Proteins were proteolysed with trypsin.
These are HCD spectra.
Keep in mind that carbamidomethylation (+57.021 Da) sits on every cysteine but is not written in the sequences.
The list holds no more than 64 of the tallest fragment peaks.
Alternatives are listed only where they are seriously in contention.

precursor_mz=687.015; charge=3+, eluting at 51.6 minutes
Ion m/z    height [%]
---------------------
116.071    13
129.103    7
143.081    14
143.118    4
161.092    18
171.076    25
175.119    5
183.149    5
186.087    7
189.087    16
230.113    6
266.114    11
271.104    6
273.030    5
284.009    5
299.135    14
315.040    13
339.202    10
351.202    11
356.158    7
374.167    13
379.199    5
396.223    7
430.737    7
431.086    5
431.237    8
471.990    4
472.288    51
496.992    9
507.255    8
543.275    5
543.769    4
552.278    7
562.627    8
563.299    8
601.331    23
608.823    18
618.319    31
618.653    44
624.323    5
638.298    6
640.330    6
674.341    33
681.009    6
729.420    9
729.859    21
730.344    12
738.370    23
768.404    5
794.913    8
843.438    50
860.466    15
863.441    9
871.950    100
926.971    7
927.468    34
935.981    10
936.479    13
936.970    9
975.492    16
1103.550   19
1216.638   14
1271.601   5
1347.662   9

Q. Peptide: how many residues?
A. It has 18 residues.

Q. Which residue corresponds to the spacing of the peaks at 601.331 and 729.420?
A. The distance between the peaks is 128.089, which fits the residue mass of lysine (K), 128.095.

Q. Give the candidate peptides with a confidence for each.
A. STQGPLQMLQDMKEPLSR (99%)

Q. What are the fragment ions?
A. {"161.092": "a2", "171.076": "b2-18", "175.119": "y1", "186.087": "QG internal", "189.087": "b2", "230.113": "TQ internal", "299.135": "b3-18", "339.202": "PLQ internal", "356.158": "b4-18", "374.167": "b4", "396.223": "QGPL internal", "430.737": "y7^2", "431.237": "y7^2 13C", "472.288": "y4", "543.275": "y9-18^2", "543.769": "y9-17^2", "552.278": "y9^2", "601.331": "y5", "608.823": "y10^2", "624.323": "y16^3", "674.341": "y11^2", "681.009": "precursor-18^3", "729.420": "y6", "729.859": "b13^2", "738.370": "y12^2", "794.913": "y13^2", "843.438": "y14^2", "860.466": "y7", "863.441": "y15-17^2", "871.950": "y15^2", "926.971": "y16-18^2", "927.468": "y16-17^2", "935.981": "y16^2", "936.479": "y16^2 13C", "975.492": "y8", "1103.550": "y9", "1216.638": "y10"}